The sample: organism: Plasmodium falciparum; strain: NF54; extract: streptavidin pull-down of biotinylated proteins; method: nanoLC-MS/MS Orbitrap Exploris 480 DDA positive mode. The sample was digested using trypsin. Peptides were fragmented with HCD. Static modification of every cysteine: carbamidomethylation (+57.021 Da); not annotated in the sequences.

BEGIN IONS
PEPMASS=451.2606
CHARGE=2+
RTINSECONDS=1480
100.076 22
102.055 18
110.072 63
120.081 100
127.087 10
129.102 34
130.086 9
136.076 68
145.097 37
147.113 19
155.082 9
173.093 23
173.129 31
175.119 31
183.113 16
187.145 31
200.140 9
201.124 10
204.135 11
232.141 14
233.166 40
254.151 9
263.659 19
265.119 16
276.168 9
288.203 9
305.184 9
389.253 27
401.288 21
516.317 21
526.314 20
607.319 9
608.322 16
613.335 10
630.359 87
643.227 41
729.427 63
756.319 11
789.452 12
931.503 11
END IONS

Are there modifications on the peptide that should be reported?
No, none to report.

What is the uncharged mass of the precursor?
900.507 Da, calculated as (m/z − 1.00728) × 2.

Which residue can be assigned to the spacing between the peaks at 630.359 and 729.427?
The separation is 99.068, consistent with valine (V) at residue mass 99.068.

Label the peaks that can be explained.
y1+ +R 175.119, y2+ +L 288.203, y3+ +I 401.288, y4+ +D 516.317, y5+ +N 630.359, y6+ +V 729.427, b2+ +AT 173.093, y5-NH3+ 613.335, b2-H2O+ 155.082, b3-H2O+ 254.151, a2+ 145.097

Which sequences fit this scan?
ATVNDILR [0.99]

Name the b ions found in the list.
b2.

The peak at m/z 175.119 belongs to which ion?
m/z 175.119 = y1+; the last residue (R), charge 1+.